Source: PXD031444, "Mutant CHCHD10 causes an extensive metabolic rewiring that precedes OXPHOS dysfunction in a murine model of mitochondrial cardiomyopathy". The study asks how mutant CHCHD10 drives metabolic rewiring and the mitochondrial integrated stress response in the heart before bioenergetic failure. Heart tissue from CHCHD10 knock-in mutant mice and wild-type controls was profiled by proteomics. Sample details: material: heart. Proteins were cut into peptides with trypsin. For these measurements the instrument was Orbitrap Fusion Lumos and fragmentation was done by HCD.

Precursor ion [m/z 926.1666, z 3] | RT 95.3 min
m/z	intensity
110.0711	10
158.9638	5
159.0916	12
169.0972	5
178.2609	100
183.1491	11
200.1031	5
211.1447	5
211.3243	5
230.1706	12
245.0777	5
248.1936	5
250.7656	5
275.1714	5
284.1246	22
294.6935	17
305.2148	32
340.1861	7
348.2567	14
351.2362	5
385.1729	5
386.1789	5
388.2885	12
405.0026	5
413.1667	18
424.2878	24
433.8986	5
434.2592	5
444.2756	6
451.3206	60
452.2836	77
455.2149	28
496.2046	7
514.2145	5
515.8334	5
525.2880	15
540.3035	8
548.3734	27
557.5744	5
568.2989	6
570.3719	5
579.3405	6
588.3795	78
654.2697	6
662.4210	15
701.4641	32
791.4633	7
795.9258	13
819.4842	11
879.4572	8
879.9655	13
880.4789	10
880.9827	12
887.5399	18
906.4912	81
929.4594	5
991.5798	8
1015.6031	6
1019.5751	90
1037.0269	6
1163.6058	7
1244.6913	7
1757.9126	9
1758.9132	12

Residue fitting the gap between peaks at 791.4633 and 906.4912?
The interval measures 115.0279 and matches aspartate (D), residue mass 115.0269.

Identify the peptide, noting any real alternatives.
(tmtpro)-FPLEDIPADETSAAQWLHK(tmtpro)
P(correct): 99%
Close rivals: -

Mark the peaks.
  451.3206 y1
  588.3795 y2
  294.6935 y2++
  701.4641 y3
  351.2362 y3++
  887.5399 y4
  444.2756 y4++
  1015.6031 y5
  579.3405 y7++
  1757.9126 y13
  879.4572 y13++
  452.2836 b1
  662.4210 b3
  791.4633 b4
  906.4912 b5
  1019.5751 b6
  570.3719 y2-H2O
  424.2878 a1
  991.5798 a6
  169.0972 int(PA)
  183.1491 int(PL-CO)
  200.1031 int(AQ)
  211.1447 int(PL)
  245.0777 int(ED)
  284.1246 int(PAD)
  340.1861 int(PLE)
  413.1667 int(PADE)
  455.2149 int(PLED)
  514.2145 int(PADET)
  568.2989 int(PLEDI)
  110.0711 imm. H
  159.0916 imm. W
  305.2148 whole tag
  879.9655 y13++ iso1
  1758.9132 y13 iso1